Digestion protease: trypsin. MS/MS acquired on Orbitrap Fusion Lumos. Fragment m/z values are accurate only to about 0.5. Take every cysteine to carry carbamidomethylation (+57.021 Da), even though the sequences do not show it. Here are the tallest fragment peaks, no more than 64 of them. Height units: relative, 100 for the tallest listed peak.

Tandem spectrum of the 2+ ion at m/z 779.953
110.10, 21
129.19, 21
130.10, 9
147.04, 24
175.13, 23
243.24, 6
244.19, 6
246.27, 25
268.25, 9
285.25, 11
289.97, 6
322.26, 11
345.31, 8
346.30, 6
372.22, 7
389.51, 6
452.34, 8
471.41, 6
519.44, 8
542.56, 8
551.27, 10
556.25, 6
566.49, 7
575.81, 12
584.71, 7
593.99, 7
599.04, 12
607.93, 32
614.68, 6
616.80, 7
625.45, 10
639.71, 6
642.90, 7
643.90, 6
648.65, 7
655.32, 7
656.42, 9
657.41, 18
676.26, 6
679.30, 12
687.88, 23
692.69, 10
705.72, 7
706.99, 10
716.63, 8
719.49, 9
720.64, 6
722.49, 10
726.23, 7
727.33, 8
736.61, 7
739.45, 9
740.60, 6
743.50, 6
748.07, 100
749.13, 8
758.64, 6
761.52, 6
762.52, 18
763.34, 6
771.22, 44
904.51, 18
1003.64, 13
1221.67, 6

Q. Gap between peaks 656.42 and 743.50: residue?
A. Gap: 87.08 | Match: serine (S) | Residue mass: 87.03

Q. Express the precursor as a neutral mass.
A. Computed: 1557.891 Da. Method: (m/z − 1.00728) × 2.

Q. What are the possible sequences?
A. KRPLSSM[+15.9949]SPTIVVK (0.99)

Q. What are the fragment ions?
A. 771.22 precursor-H2O²⁺, 607.93 b11²⁺, 246.27 y2, 147.04 y1, 129.19 y1-H2O, 657.41 b12²⁺, 285.25 b2, 706.99 b13²⁺ or y13-H2O²⁺, 268.25 b2-NH3, 656.42 y6, 345.31 y3, 372.22 y7²⁺, 743.50 y7